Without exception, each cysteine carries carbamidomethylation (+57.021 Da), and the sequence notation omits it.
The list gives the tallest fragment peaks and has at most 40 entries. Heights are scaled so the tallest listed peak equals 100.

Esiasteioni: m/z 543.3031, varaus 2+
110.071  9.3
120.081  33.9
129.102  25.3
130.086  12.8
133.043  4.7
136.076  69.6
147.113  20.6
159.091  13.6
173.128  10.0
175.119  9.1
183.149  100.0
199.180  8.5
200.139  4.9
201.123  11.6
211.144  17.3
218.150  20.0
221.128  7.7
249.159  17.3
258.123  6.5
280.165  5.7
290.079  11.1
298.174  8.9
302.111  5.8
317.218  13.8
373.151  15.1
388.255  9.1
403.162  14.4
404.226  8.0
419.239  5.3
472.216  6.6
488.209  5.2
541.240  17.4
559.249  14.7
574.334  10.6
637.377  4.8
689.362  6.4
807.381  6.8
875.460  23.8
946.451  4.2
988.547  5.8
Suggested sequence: PISVDWAVAK, probability 0.99
Modifications: none; Chemical formula: C51H80N12O14; Theoretical neutral mass: 1084.5917 Da; Cleavages seen: 9 of 9; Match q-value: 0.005; Measured neutral mass: 1084.592 Da; Order taken from the database: none
Interpreted peaks:
129.102 y1-H2O
130.086 y1-NH3
147.113 y1
159.091 imm. W
183.149 a2
200.139 y2-H2O
201.123 y2-NH3
211.144 b2
218.150 y2
258.123 internal WA
280.165 b3-H2O
298.174 b3
302.111 internal DW
317.218 y3
373.151 internal DWA
388.255 y4
472.216 internal VDWA
488.209 internal SVDW
574.334 y5
689.362 y6
875.460 y8
988.547 y9

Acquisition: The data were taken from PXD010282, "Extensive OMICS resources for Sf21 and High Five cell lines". Organisms in this study: Spodoptera frugiperda and Trichoplusia ni. Sample details: strain: Sf21; material: cells; extract: tryptic peptides, high pH reversed-phase prefractionated; method: MaxQuant Andromeda peak list, HCD FTMS. Peptides were generated by digestion with trypsin. Peaks come from MaxQuant's processed lists, in which most multiply charged fragments are given as 1+.